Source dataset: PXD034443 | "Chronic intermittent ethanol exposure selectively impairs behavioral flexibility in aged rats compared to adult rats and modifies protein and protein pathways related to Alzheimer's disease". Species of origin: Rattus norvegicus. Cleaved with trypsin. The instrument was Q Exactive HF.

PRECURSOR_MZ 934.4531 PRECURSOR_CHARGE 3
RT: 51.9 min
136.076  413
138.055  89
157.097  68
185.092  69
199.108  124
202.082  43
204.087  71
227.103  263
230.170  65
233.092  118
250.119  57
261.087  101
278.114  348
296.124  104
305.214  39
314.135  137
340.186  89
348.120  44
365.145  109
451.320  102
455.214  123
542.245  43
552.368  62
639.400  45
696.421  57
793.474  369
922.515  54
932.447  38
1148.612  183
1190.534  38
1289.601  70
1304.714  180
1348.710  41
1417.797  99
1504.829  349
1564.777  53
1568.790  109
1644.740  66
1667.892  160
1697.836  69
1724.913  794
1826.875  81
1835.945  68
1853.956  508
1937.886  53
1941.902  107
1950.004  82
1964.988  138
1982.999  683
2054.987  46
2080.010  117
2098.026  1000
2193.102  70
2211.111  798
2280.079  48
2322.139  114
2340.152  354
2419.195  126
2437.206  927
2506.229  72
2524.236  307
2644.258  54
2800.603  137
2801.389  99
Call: YNSPELDEEGYSIRPEEPGSTK[+304.2071]
P(correct): 99%
Mods: a TMTpro tag on K22
Elemental formula: C115[13C]7H186N28[15N]2O45
Share of listed intensity explained: 86%
Cleavages seen: 19 of 21
Source protein: SH3-containing GRB2-like protein 3-interacting protein 1 (Sgip1, P0DJJ3)
Taxon: Rattus norvegicus
Measured neutral mass: 2800.337 Da
Peak annotations: 2098.026 = y_16, 2437.206 = y_19, 2211.111 = y_17, 1724.913 = y_13, 1982.999 = y_15, 1853.956 = y_14, 136.076 = Imm-Y, 793.474 = y_5, 2340.152 = y_18, 1504.829 = y_11, 278.114 = b_2, 2524.236 = y_20, 227.103 = internal PE, 1148.612 = y_8, 1304.714 = y_9, 1667.892 = y_12, 1964.988 = y_15-H2O, 314.135 = internal SPE, 2419.195 = y_19-H2O, 199.108 = internal PE-CO, 455.214 = internal PELD, 2080.010 = y_16-H2O, 2322.139 = y_18-H2O, 365.145 = b_3, 296.124 = internal SPE-H2O, 451.320 = y_1, 261.087 = b_2-NH3, 1417.797 = y_10, 340.186 = internal PEL, 2506.229 = y_20-H2O, 2193.102 = y_17-H2O, 185.092 = internal SP, 1835.945 = y_14-H2O, 157.097 = internal SP-CO, 552.368 = y_2, 250.119 = a_2, 696.421 = y_4, 922.515 = y_6, 639.400 = y_3, 348.120 = b_3-NH3, 202.082 = internal NS, 305.214 = cleaved tag